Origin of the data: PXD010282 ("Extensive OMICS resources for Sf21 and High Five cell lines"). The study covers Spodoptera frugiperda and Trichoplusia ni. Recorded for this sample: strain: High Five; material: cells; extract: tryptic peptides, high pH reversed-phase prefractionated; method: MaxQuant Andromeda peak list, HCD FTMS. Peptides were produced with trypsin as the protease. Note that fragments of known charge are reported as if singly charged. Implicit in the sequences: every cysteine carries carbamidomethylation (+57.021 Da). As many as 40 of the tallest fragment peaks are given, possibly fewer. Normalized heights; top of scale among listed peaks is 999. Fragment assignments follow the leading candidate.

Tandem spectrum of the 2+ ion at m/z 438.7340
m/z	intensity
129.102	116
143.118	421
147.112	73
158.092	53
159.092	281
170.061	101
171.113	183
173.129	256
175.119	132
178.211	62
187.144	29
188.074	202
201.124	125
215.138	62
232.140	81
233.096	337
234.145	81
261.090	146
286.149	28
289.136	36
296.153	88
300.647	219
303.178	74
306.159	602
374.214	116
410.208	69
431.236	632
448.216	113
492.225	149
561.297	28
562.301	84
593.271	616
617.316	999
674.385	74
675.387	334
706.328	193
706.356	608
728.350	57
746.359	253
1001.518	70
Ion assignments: 175.12 is y1; 306.16 is y2; 492.23 is y4; 593.27 is y5; 706.36 is y6; 171.11 is b2; 158.09 is y1-NH3; 289.14 is y2-NH3; 143.12 is a2
Top candidate: AVITADMR
Assignment confidence: almost certain, 98%
Alternative assignments: none close
Modified residues: none
Mass error: -0.0 ppm
Share of listed intensity explained: 34%
Protein match: Uncharacterized protein CG5902 (LOC113497425, A0A7E5VWW0)
Taxon: Trichoplusia ni
Observed mass: 875.453 Da
Stretches of unproven order: A1-V2, A5-D6